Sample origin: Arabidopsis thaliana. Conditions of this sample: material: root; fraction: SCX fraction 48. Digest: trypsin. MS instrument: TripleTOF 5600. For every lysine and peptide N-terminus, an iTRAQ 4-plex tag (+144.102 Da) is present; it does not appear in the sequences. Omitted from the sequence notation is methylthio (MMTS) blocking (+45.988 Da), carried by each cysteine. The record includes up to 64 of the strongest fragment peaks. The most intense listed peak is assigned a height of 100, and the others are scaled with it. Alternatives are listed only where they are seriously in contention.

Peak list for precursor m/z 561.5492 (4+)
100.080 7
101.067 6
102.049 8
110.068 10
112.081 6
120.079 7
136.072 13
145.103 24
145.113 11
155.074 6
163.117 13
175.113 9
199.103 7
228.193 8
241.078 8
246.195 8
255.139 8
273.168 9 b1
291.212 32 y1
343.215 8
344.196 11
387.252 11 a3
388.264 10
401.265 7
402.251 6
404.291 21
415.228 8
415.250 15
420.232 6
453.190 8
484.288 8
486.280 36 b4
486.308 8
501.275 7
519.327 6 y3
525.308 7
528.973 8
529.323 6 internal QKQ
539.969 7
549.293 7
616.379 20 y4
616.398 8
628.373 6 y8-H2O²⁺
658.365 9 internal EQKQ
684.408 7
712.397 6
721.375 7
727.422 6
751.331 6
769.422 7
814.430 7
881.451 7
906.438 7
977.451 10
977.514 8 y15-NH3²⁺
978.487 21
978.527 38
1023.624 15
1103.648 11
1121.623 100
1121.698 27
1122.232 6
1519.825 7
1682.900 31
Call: QAAAPEEEEQKQPDLK
Chance of being right: 90%
Mods: only the fixed ones
Formula: C88[13C]9H159N24[15N]3O33
Error: -5.8 ppm
Explained intensity: 18%
Bond coverage: 5 of 15
Residues the ladder does not order: P5-Q12, D14-L15